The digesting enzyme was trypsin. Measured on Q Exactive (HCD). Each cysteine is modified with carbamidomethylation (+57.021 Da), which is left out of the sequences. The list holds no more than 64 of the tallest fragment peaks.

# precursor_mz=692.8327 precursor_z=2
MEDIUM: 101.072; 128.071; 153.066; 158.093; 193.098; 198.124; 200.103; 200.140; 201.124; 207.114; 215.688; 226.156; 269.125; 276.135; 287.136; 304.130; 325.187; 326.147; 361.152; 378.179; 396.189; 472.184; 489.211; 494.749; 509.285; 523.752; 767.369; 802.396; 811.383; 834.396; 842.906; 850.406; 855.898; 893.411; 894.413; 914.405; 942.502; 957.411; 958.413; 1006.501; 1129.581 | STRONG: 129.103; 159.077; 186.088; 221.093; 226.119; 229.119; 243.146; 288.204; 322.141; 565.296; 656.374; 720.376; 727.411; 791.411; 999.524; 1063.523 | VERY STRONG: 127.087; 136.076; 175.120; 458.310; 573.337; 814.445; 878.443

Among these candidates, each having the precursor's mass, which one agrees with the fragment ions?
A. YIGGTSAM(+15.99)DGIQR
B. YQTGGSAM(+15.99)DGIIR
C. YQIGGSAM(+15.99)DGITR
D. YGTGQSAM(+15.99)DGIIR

The peptide is YGTGQSAM(+15.99)DGIIR (D).

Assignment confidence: 99%
Interpreted peaks:
458.310: y4
878.443: y8
136.076: immonium Y
175.120: y1
573.337: y5
814.445: y8-64
221.093: b2
791.411: y7
727.411: y7-64
720.376: y6
1063.523: y10
999.524: y10-64
656.374: y6-64
159.077: int. GT
288.204: y2
186.088: int. GQ
322.141: b3
101.072: immonium Q
494.749: y9-18(2+)
287.136: int. TGQ
361.152: b4-18
489.211: b5-18
269.125: int. TGQ-18
1006.501: y9
193.098: a2
942.502: y9-64
158.093: y1-17
304.130: b3-18
523.752: y10-17(2+)